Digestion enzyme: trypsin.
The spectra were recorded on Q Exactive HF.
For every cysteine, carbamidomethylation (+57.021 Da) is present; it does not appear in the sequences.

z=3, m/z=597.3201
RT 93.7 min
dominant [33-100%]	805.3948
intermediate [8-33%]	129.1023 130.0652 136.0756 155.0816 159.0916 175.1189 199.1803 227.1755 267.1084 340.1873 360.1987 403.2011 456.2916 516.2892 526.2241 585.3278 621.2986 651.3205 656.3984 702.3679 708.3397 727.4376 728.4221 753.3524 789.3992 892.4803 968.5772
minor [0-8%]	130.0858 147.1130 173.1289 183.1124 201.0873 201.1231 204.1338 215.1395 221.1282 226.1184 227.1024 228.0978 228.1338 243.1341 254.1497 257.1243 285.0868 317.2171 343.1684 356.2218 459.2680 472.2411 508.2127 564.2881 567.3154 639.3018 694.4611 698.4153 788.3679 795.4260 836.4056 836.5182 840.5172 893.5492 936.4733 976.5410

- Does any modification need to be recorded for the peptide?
  Modifications to report: none.

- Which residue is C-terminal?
  R = arginine.

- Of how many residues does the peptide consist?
  Residues: 18.

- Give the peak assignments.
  {"y1": 175.1189, "y3": 360.1987, "y5": 564.2881, "y6": 651.3205, "y7": 708.3397, "y8": 805.3948, "y8++": 403.2011, "b2": 227.1755, "b3": 356.2218, "b6": 585.3278, "b7": 698.4153, "y3-NH3": 343.1684, "y8-NH3": 788.3679, "b6-H2O": 567.3154, "a2": 199.1803, "VPG internal": 254.1497}

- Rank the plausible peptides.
  * LLEATGISTVPGSGFGQR, near certain, 99%

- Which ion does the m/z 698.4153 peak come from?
  It is b7 at m/z 698.4153: the first 7 residues (LLEATGI), charge 1+.